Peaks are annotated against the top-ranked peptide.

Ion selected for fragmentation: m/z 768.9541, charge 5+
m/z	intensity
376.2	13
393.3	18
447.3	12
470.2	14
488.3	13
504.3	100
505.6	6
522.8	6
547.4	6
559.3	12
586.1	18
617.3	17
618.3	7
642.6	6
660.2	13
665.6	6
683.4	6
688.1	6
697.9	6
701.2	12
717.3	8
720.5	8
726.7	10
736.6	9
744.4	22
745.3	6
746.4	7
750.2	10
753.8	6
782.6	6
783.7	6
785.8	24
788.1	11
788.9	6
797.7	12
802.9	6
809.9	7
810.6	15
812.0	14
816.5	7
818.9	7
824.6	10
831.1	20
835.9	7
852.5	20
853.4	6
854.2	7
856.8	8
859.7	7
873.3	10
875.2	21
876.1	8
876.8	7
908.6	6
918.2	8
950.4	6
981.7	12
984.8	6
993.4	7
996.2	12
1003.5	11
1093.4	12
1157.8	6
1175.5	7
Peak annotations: 376.2 [y1+ +K(+229.16)], 447.3 [y2+ +A], 504.3 [y3+ +G], 617.3 [y4+ +L], 393.3 [y6++ +PA], 586.1 [y10++], 697.9 [y12++ +GS(+79.97)], 812.0 [y16++], 996.2 [y20++], 488.3 [b5+], 559.3 [b6+ +A], 660.2 [b7+ +T], 788.1 [b8+ +Q], 875.2 [b9+ +S], 470.2 [b5-H2O+], 618.3 [y4+ isotope], 876.1 [b9+ isotope]
ID: (+42.01)-AESSAATQSPSVSSSSSGAEPSALGGGGGS(+79.97)PGAC(+57.02)PALGAK(+229.16), 0.55 / (+42.01)-AESSAATQSPS(+79.97)VSSSSSGAEPSALGGGGGSPGAC(+57.02)PALGAK(+229.16), 0.05 / (+42.01)-AESSAATQS(+79.97)PSVSSSSSGAEPSALGGGGGSPGAC(+57.02)PALGAK(+229.16), 0.05 / (+42.01)-AESSAATQSPSVSSSSS(+79.97)GAEPSALGGGGGSPGAC(+57.02)PALGAK(+229.16), 0.05
Measured neutral mass: 3839.734 Da

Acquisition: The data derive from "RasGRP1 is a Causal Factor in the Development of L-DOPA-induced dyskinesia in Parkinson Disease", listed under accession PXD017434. The specimen is from Mus musculus. Conditions of this sample: material: striatum; treatment: L-DOPA; extract: phosphopeptide enrichment (Fe-NTA). The proteins were cleaved with trypsin. Acquisition details: instrument Orbitrap Fusion, fragmentation CID. Fragment masses are of low resolution, good to about 0.5 m/z.